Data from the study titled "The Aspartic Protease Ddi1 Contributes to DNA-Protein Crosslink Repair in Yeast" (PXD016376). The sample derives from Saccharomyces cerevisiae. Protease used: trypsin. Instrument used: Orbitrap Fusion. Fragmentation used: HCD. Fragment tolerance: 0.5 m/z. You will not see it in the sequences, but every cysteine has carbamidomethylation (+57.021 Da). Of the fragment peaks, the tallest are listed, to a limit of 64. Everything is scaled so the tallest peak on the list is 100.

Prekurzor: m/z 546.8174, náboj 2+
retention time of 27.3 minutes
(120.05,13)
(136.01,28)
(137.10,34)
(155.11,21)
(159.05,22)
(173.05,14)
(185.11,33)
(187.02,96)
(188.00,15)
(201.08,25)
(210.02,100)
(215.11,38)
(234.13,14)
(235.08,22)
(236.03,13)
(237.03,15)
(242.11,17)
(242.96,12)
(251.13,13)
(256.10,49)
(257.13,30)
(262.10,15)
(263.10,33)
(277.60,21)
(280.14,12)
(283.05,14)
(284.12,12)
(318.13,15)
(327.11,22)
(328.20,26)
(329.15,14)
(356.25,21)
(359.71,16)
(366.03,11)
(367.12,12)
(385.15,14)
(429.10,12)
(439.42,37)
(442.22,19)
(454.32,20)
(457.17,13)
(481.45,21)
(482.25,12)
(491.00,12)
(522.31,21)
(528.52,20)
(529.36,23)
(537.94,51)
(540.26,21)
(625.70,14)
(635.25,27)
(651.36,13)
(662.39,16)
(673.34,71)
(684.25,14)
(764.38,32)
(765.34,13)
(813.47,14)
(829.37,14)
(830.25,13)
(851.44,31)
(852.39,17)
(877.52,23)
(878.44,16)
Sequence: LR(+10.01)ELELSGR(+10.01)
ID confidence: 99%
Formula: C33[13C]12H81N7[15N]8O15 | Calculated mass: 1091.6202 Da | Share of listed intensity explained: 22% | Backbone bonds with an ion: 7 of 8 | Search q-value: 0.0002 | From protein: Adenylosuccinate synthetase (ADE12, P80210) | Location: 116-124 | Measured neutral mass: 1091.620 Da
Peak annotations:
ion	m/z
precursor-H2O^2	537.94
b2-NH3	263.10
y1	185.11
b6	764.38
b7	851.44
b4	522.31
y4	442.22
b7 isotope	852.39
y2	242.11
b2-H2O	262.10
y7	813.47
y6	684.25
b6 isotope	765.34
b5	651.36
b2	280.14